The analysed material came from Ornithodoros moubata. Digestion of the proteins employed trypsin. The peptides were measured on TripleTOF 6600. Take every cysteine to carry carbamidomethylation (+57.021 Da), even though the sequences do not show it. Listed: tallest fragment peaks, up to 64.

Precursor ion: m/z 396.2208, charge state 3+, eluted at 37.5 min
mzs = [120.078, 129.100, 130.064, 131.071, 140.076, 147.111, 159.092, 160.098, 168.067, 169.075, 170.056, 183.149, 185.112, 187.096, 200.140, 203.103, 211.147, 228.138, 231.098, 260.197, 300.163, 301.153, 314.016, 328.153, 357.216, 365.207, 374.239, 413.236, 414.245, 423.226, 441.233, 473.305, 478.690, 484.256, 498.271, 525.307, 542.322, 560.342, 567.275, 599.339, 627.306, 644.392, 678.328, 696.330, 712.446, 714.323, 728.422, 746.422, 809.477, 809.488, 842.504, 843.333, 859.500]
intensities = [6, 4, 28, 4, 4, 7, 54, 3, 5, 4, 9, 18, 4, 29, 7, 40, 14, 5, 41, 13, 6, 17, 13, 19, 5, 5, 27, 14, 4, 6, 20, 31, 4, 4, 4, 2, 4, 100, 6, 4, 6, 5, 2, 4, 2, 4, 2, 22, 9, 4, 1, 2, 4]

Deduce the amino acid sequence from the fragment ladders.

The precursor sits at m/z 396.2208 with charge 3+, so the neutral mass is 1185.641 Da.

The y series goes from the C-terminus, and its starting value is water plus a proton (19.018):
y1 147.111: +128.093 = K
y2 260.197: +113.086 = L/I
y3 374.239: +114.042 = N
y4 473.305: +99.066 = V
y5 560.342: +87.037 = S
y6 746.422: +186.080 = W
y7 859.500: +113.078 = L/I
Between the last y ion and the whole peptide (MH+): 327.15 = unidentified residues

Take a proton (1.007) as the start and read the b series from the N-terminus:
b2 231.098: +230.091 = tentatively E + T, or M + V, order unknown
b3 328.153: +97.055 = P
b4 441.233: +113.080 = L/I
b5 627.306: +186.073 = W

Reading, N- to C-terminus: <gap 230.091>PLWSVNLK (unresolved stretches are given as masses). L = Leu or Ile.

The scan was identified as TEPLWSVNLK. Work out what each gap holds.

230.091: TE, 230.090 by calculation
The whole peptide comes to 1185.639 Da, against 1185.641 measured.

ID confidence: 0.99
Fragment assignments: 129.100 is y1-H2O; 147.111 is y1; 159.092 is imm(W); 203.103 is a2; 231.098 is b2; 260.197 is y2; 301.153 is internal SVN; 328.153 is b3; 357.216 is y3-NH3; 365.207 is y6-NH3^2; 374.239 is y3; 413.236 is a4; 423.226 is b4-H2O; 441.233 is b4; 473.305 is y4; 484.256 is internal PLWS; 542.322 is y5-H2O; 560.342 is y5; 627.306 is b5; 696.330 is b6-H2O; 728.422 is y6-H2O; 746.422 is y6; 859.500 is y7